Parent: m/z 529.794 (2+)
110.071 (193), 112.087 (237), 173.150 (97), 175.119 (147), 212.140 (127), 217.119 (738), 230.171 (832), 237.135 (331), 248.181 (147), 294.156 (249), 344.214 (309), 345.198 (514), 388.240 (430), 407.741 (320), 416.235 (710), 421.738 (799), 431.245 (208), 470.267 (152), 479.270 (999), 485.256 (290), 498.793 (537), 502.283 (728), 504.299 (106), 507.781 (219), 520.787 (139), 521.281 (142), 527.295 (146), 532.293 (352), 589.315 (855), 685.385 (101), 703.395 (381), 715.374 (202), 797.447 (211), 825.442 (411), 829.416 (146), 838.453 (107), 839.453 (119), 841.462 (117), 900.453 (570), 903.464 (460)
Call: [TMT6plex]-NSTGPRPT - probable, 95%
Chemical formula: C41[13C]4H76N13[15N]O15; Theoretical neutral mass: 1057.5719 Da; Bond coverage: 5 of 7; Protein match: Dynamin-related protein DNM1 (DNM1, P54861); Protein's organism: Saccharomyces cerevisiae; Measured neutral mass: 1057.573 Da; Specificity: one end was not made by the enzyme; Order taken from the database: P5-R6, P7-T8
What each peak is: 217.119 = y2, 527.295 = y5, 715.374 = y7, 344.214 = b1, 431.245 = b2, 532.293 = b3, 589.315 = b4, 421.738 = b6(2+), 825.442 = b6-NH3, 504.299 = a3, 520.787 = precursor-H2O(2+), 521.281 = precursor-NH3(2+), 112.087 = imm(R-NH3), 230.171 = intact tag

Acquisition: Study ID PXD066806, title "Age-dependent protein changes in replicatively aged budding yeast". The origin of the sample is Saccharomyces cerevisiae. Sample details: strain: BY4743 (diploid); material: isolated nuclei. Proteins were digested with trypsin. Instrument of acquisition: Q Exactive.